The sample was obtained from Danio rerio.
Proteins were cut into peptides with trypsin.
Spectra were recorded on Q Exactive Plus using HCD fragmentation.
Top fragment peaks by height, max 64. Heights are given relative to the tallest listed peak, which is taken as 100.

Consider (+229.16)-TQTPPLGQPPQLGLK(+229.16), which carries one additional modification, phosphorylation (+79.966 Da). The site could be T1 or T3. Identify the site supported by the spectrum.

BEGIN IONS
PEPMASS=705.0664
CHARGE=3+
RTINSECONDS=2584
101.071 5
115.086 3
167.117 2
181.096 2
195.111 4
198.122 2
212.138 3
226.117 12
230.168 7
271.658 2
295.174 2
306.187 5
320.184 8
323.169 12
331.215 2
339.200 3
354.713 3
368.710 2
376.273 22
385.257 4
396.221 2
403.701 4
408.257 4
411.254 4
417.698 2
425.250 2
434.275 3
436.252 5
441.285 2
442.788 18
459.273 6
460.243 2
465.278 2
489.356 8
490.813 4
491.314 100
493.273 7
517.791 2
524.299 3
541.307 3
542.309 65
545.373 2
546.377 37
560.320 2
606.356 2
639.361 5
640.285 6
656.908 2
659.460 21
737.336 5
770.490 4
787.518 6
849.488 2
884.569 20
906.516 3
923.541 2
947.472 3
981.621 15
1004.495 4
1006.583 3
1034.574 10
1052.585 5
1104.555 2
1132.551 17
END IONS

It sits on T3: (+229.16)-TQT(+79.97)PPLGQPPQLGLK(+229.16). Fits T3, not T1: b1 at 331.215 and b2 at 459.273.

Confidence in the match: 99%
Ions assigned: 376.273 [y1], 489.356 [y2], 546.377 [y3], 659.460 [y4], 787.518 [y5], 884.569 [y6], 442.788 [y6²⁺], 981.621 [y7], 491.314 [y7²⁺], 331.215 [b1], 459.273 [b2], 640.285 [b3], 737.336 [b4], 947.472 [b6], 1004.495 [b7], 1132.551 [b8], 770.490 [y5-NH3], 434.275 [y6-NH3²⁺], 542.309 [b3-H3PO4], 639.361 [b4-H3PO4], 906.516 [b7-H3PO4], 1034.574 [b8-H3PO4], 1104.555 [a8], 167.117 [PP-CO internal], 195.111 [PP internal], 198.122 [QP-CO internal], 226.117 [QP internal], 323.169 [QPP internal], 339.200 [PQL internal], 396.221 [PLGQ internal], 436.252 [PPQL internal], 493.273 [PPLGQ internal], 606.356 [PPQLGL internal], 101.071 [imm Q], 230.168 [whole tag]